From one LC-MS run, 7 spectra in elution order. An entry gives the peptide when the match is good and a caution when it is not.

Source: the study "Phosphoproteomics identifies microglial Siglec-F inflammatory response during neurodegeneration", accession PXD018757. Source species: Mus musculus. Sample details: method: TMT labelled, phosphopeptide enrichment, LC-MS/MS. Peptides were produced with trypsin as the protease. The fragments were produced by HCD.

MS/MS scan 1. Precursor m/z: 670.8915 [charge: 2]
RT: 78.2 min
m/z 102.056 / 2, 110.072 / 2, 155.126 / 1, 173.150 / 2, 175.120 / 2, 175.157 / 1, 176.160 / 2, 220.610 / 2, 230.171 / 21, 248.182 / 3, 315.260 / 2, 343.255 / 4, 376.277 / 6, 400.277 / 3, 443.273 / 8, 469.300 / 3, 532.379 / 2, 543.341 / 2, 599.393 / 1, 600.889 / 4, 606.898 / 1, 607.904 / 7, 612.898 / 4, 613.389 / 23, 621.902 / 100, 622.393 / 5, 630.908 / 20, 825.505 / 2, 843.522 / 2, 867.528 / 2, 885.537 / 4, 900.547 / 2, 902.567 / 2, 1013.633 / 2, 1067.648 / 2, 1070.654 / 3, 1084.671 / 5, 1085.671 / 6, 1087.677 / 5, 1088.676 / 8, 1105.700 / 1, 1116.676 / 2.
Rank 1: (tmt)-LGS(ph)LERK(tmt) (99%)
Marked peaks:
m/z 102.056 / 2 "immonium E", 110.072 / 2 "none", 155.126 / 1 "none", 173.150 / 2 "none", 175.120 / 2 "none", 175.157 / 1 "none", 176.160 / 2 "none", 220.610 / 2 "none", 230.171 / 21 "cleaved tag", 248.182 / 3 "none", 315.260 / 2 "a1", 343.255 / 4 "b1", 376.277 / 6 "y1", 400.277 / 3 "b2", 443.273 / 8 "none", 469.300 / 3 "b3-98", 532.379 / 2 "y2", 543.341 / 2 "none", 599.393 / 1 "none", 600.889 / 4 "none", 606.898 / 1 "none", 607.904 / 7 "none", 612.898 / 4 "none", 613.389 / 23 "none", 621.902 / 100 "precursor-98^2", 622.393 / 5 "none", 630.908 / 20 "none", 825.505 / 2 "none", 843.522 / 2 "y5-98", 867.528 / 2 "b6-98", 885.537 / 4 "none", 900.547 / 2 "y6-98", 902.567 / 2 "none", 1013.633 / 2 "none", 1067.648 / 2 "none", 1070.654 / 3 "none", 1084.671 / 5 "none", 1085.671 / 6 "none", 1087.677 / 5 "none", 1088.676 / 8 "none", 1105.700 / 1 "none", 1116.676 / 2 "none".

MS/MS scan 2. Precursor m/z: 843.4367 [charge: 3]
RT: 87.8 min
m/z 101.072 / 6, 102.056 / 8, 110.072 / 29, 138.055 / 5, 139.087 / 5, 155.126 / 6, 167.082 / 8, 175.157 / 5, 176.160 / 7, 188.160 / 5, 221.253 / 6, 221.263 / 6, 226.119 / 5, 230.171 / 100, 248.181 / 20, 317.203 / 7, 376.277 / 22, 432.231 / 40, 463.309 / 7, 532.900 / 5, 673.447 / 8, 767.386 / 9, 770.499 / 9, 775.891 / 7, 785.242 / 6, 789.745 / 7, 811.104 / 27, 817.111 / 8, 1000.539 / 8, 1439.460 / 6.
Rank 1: (tmt)-SDPS(ph)LTSQRSFDQPPLSK(tmt) (35%) or (tmt)-SDPSLTS(ph)QRSFDQPPLSK(tmt) (20%) or (tmt)-SDPSLT(ph)SQRSFDQPPLSK(tmt) (20%) or (tmt)-SDPSLTSQRS(ph)FDQPPLSK(tmt) (20%)
Localization is not certain.
Marked peaks under the best match:
m/z 101.072 / 6 "immonium Q", 102.056 / 8 "none", 110.072 / 29 "none", 138.055 / 5 "none", 139.087 / 5 "none", 155.126 / 6 "none", 167.082 / 8 "none", 175.157 / 5 "none", 176.160 / 7 "none", 188.160 / 5 "none", 221.253 / 6 "none", 221.263 / 6 "none", 226.119 / 5 "none", 230.171 / 100 "cleaved tag", 248.181 / 20 "none", 317.203 / 7 "b1", 376.277 / 22 "y1", 432.231 / 40 "b2", 463.309 / 7 "y2", 532.900 / 5 "none", 673.447 / 8 "y4", 767.386 / 9 "none", 770.499 / 9 "y5", 775.891 / 7 "none", 785.242 / 6 "none", 789.745 / 7 "none", 811.104 / 27 "none", 817.111 / 8 "none", 1000.539 / 8 "none", 1439.460 / 6 "none".

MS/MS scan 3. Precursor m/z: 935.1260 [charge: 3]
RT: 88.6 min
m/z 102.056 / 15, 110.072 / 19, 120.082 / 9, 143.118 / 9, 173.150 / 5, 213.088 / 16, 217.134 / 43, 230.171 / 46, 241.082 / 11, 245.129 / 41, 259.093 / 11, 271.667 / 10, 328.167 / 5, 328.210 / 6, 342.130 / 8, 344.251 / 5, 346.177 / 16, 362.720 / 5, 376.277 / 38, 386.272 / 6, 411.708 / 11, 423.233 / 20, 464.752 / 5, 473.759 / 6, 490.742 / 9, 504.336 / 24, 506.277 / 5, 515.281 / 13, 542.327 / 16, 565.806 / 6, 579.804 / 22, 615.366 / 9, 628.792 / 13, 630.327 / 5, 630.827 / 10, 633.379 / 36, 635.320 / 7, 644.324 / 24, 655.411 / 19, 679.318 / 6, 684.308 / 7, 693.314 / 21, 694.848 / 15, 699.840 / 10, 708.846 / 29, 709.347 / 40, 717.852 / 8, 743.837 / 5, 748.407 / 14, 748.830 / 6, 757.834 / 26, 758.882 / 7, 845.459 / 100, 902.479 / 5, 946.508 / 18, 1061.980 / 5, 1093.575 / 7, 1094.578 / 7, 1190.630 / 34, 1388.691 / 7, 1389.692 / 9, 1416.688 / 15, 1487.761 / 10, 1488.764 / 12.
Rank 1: (tmt)-RSS(ph)ISGTEEEEVPFTPDEQK(tmt) (50%) or (tmt)-RS(ph)SISGTEEEEVPFTPDEQK(tmt) (45%)
Localization is not certain.
Marked peaks under the best match:
m/z 102.056 / 15 "immonium E", 110.072 / 19 "none", 120.082 / 9 "immonium F", 143.118 / 9 "none", 173.150 / 5 "none", 213.088 / 16 "int PD", 217.134 / 43 "int PF-28", 230.171 / 46 "cleaved tag", 241.082 / 11 "int EE-18", 245.129 / 41 "int PF", 259.093 / 11 "int EE", 271.667 / 10 "b3-98^2", 328.167 / 5 "int PFT-18", 328.210 / 6 "b4-98^2", 342.130 / 8 "int PDE", 344.251 / 5 "none", 346.177 / 16 "int PFT", 362.720 / 5 "none", 376.277 / 38 "y1", 386.272 / 6 "b1", 411.708 / 11 "b5-18^2", 423.233 / 20 "y5^2", 464.752 / 5 "y6-18^2", 473.759 / 6 "y6^2", 490.742 / 9 "b7-18^2", 504.336 / 24 "y2", 506.277 / 5 "none", 515.281 / 13 "b8-98^2", 542.327 / 16 "b3-98", 565.806 / 6 "none", 579.804 / 22 "b9-98^2", 615.366 / 9 "y3-18", 628.792 / 13 "b9^2", 630.327 / 5 "none", 630.827 / 10 "none", 633.379 / 36 "y3", 635.320 / 7 "none", 644.324 / 24 "b10-98^2", 655.411 / 19 "b4-98", 679.318 / 6 "none", 684.308 / 7 "b10-18^2", 693.314 / 21 "b10^2", 694.848 / 15 "none", 699.840 / 10 "none", 708.846 / 29 "b11-98^2", 709.347 / 40 "b11-98^2+i", 717.852 / 8 "none", 743.837 / 5 "none", 748.407 / 14 "y4", 748.830 / 6 "b11-18^2", 757.834 / 26 "b11^2", 758.882 / 7 "none", 845.459 / 100 "y5", 902.479 / 5 "none", 946.508 / 18 "y6", 1061.980 / 5 "none", 1093.575 / 7 "y7", 1094.578 / 7 "y7+i", 1190.630 / 34 "y8", 1388.691 / 7 "none", 1389.692 / 9 "none", 1416.688 / 15 "b11-98", 1487.761 / 10 "none", 1488.764 / 12 "none".

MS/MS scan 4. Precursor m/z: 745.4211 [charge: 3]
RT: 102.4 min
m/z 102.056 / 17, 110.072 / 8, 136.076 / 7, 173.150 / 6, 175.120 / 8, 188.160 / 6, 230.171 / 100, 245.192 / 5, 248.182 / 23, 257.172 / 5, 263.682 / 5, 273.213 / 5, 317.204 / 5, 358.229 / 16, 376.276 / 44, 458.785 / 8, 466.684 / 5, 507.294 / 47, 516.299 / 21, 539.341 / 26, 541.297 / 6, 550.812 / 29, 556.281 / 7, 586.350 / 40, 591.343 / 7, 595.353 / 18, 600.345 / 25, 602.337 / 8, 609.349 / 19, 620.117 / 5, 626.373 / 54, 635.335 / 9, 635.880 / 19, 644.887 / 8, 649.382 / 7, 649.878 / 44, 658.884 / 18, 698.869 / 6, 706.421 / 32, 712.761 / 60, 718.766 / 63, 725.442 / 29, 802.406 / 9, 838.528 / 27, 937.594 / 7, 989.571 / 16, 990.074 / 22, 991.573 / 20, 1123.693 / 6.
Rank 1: (tmt)-QNS(ph)K(tmt)DSVVLVSYK(tmt) (90%) or (tmt)-QNSK(tmt)DS(ph)VVLVSYK(tmt) (5%)
Localization is not certain.
Marked peaks under the best match:
m/z 102.056 / 17 "none", 110.072 / 8 "none", 136.076 / 7 "immonium Y", 173.150 / 6 "none", 175.120 / 8 "none", 188.160 / 6 "none", 230.171 / 100 "cleaved tag", 245.192 / 5 "none", 248.182 / 23 "none", 257.172 / 5 "none", 263.682 / 5 "none", 273.213 / 5 "none", 317.204 / 5 "none", 358.229 / 16 "b1", 376.276 / 44 "y1", 458.785 / 8 "none", 466.684 / 5 "none", 507.294 / 47 "b5-98^2", 516.299 / 21 "none", 539.341 / 26 "y2", 541.297 / 6 "b3-98", 550.812 / 29 "b6-98^2", 556.281 / 7 "b5^2", 586.350 / 40 "none", 591.343 / 7 "none", 595.353 / 18 "none", 600.345 / 25 "b7-98^2", 602.337 / 8 "none", 609.349 / 19 "y3-17", 620.117 / 5 "none", 626.373 / 54 "y3", 635.335 / 9 "none", 635.880 / 19 "none", 644.887 / 8 "none", 649.382 / 7 "none", 649.878 / 44 "b8-98^2", 658.884 / 18 "none", 698.869 / 6 "b8^2", 706.421 / 32 "b9-98^2", 712.761 / 60 "precursor-98^3", 718.766 / 63 "none", 725.442 / 29 "y4", 802.406 / 9 "none", 838.528 / 27 "y5", 937.594 / 7 "y6", 989.571 / 16 "none", 990.074 / 22 "none", 991.573 / 20 "none", 1123.693 / 6 "y8".

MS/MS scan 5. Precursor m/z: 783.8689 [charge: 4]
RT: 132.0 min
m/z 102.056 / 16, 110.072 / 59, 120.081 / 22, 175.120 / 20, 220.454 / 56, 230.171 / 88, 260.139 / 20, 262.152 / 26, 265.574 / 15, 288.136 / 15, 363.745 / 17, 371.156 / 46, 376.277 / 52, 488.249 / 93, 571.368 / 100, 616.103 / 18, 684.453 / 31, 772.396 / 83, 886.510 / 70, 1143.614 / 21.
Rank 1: (tmt)-LLDLSDSTSVASFPSADET(ph)DGNLPESR (20%) or (tmt)-LLDLSDS(ph)TSVASFPSADETDGNLPESR (15%) or (tmt)-LLDLSDSTSVAS(ph)FPSADETDGNLPESR (15%) or (tmt)-LLDLSDSTSVASFPS(ph)ADETDGNLPESR (15%)
Localization is not certain.
Marked peaks under the best match:
m/z 102.056 / 16 "immonium E", 110.072 / 59 "none", 120.081 / 22 "immonium F", 175.120 / 20 "y1", 220.454 / 56 "none", 230.171 / 88 "cleaved tag", 260.139 / 20 "none", 262.152 / 26 "y2", 265.574 / 15 "none", 288.136 / 15 "none", 363.745 / 17 "none", 371.156 / 46 "int PSAD", 376.277 / 52 "none", 488.249 / 93 "y4", 571.368 / 100 "b3", 616.103 / 18 "none", 684.453 / 31 "b4", 772.396 / 83 "y7", 886.510 / 70 "b6", 1143.614 / 21 "b9-18".

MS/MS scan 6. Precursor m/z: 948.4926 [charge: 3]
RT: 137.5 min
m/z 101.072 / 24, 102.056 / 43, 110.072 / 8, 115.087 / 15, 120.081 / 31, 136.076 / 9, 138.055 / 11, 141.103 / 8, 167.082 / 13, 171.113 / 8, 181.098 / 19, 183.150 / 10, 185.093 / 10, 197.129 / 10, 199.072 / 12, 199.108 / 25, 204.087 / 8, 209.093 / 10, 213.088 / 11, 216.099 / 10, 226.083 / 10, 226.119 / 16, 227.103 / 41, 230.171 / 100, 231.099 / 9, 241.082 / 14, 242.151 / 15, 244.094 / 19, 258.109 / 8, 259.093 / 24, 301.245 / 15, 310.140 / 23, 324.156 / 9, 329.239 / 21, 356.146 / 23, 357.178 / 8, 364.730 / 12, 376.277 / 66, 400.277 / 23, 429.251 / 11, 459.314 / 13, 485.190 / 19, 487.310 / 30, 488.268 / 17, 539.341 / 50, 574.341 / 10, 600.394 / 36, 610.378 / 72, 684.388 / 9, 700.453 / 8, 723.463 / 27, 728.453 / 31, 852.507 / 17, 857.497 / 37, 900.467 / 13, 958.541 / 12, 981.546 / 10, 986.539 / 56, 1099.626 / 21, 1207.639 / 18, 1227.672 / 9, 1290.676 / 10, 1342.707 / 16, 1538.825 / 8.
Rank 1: (tmt)-VASLQEELQDIT(ph)PEEEIAYK(tmt) (99%)
Marked peaks:
m/z 101.072 / 24 "immonium Q", 102.056 / 43 "immonium E", 110.072 / 8 "none", 115.087 / 15 "none", 120.081 / 31 "none", 136.076 / 9 "immonium Y", 138.055 / 11 "none", 141.103 / 8 "none", 167.082 / 13 "none", 171.113 / 8 "none", 181.098 / 19 "none", 183.150 / 10 "none", 185.093 / 10 "none", 197.129 / 10 "none", 199.072 / 12 "none", 199.108 / 25 "int PE-28", 204.087 / 8 "none", 209.093 / 10 "int PE-18", 213.088 / 11 "none", 216.099 / 10 "int QD-28", 226.083 / 10 "none", 226.119 / 16 "none", 227.103 / 41 "int PE", 230.171 / 100 "cleaved tag", 231.099 / 9 "int EE-28", 241.082 / 14 "int EE-18", 242.151 / 15 "int LQ", 244.094 / 19 "int QD", 258.109 / 8 "int QE", 259.093 / 24 "int EE", 301.245 / 15 "a1", 310.140 / 23 "none", 324.156 / 9 "none", 329.239 / 21 "b1", 356.146 / 23 "int PEE", 357.178 / 8 "int LQD", 364.730 / 12 "none", 376.277 / 66 "y1", 400.277 / 23 "b2", 429.251 / 11 "none", 459.314 / 13 "a3", 485.190 / 19 "int PEEE", 487.310 / 30 "b3", 488.268 / 17 "none", 539.341 / 50 "y2", 574.341 / 10 "none", 600.394 / 36 "b4", 610.378 / 72 "y3", 684.388 / 9 "none", 700.453 / 8 "a5", 723.463 / 27 "y4", 728.453 / 31 "b5", 852.507 / 17 "y5", 857.497 / 37 "b6", 900.467 / 13 "none", 958.541 / 12 "a7", 981.546 / 10 "y6", 986.539 / 56 "b7", 1099.626 / 21 "b8", 1207.639 / 18 "y8", 1227.672 / 9 "b9", 1290.676 / 10 "y9-98", 1342.707 / 16 "b10", 1538.825 / 8 "b12-98".

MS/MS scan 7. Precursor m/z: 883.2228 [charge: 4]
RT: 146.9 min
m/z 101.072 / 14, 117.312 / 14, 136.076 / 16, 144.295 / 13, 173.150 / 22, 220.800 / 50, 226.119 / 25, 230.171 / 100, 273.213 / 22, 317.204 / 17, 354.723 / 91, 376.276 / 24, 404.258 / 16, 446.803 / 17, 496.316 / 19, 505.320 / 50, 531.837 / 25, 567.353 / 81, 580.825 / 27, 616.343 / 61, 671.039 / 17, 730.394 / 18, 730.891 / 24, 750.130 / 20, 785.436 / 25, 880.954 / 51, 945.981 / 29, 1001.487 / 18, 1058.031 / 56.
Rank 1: (tmt)-VRPGS(ph)VLAAALAPQEATEPVRDVSWDEK(tmt) (90%)
Marked peaks:
m/z 101.072 / 14 "immonium Q", 117.312 / 14 "none", 136.076 / 16 "none", 144.295 / 13 "none", 173.150 / 22 "none", 220.800 / 50 "none", 226.119 / 25 "int PQ", 230.171 / 100 "cleaved tag", 273.213 / 22 "none", 317.204 / 17 "none", 354.723 / 91 "b5-98^2", 376.276 / 24 "y1", 404.258 / 16 "b6-98^2", 446.803 / 17 "none", 496.316 / 19 "b8-98^2", 505.320 / 50 "y2", 531.837 / 25 "b9-98^2", 567.353 / 81 "b10-98^2", 580.825 / 27 "b9^2", 616.343 / 61 "b10^2", 671.039 / 17 "none", 730.394 / 18 "y10^2", 730.891 / 24 "y10^2+i", 750.130 / 20 "none", 785.436 / 25 "none", 880.954 / 51 "y13^2", 945.981 / 29 "none", 1001.487 / 18 "none", 1058.031 / 56 "y16^2".